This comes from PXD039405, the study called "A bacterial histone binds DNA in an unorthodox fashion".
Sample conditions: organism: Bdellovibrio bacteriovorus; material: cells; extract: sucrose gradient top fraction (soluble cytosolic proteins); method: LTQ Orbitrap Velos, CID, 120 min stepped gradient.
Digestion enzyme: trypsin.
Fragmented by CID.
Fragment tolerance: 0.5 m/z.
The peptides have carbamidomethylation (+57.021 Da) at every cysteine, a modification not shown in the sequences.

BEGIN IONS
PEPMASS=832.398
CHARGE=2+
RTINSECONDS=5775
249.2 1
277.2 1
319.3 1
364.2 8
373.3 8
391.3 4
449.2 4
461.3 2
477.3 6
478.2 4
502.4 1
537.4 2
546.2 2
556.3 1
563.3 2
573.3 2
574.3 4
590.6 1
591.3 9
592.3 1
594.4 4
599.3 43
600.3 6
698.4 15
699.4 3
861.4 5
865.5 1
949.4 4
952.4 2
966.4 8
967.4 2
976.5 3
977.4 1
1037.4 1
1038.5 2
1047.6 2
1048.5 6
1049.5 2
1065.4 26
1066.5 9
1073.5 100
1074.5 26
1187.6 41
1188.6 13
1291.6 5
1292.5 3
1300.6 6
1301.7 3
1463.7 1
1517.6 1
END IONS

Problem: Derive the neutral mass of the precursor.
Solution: 1662.781 Da, which is the difference m/z − 1.00728 multiplied by 2.

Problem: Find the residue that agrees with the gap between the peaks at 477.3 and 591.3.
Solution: The separation is 114.0, consistent with asparagine (N) at residue mass 114.0.

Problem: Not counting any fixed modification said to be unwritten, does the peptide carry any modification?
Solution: No modifications to list.

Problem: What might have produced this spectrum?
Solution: AEYINPDYVPEPEK
Confidence: 99%

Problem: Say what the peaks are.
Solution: y3+ = 373.3, y5+ = 599.3, y6+ = 698.4, y7+ = 861.4, y8+ = 976.5, y9+ = 1073.5, y10+ = 1187.6, y10++ = 594.4, y11+ = 1300.6, b3+ = 364.2, b4+ = 477.3, b5+ = 591.3, b8+ = 966.4, b9+ = 1065.4, b11+ = 1291.6, b5-H2O+ = 573.3, b5-NH3+ = 574.3, b8-NH3+ = 949.4, b9-NH3+ = 1048.5, a4+ = 449.2, b5+ iso1 = 592.3, y5+ iso1 = 600.3, y6+ iso1 = 699.4, b8+ iso1 = 967.4, y8+ iso1 = 977.4, b9-NH3+ iso1 = 1049.5, b9+ iso1 = 1066.5, y9+ iso1 = 1074.5, y10+ iso1 = 1188.6, b11+ iso1 = 1292.5, y11+ iso1 = 1301.7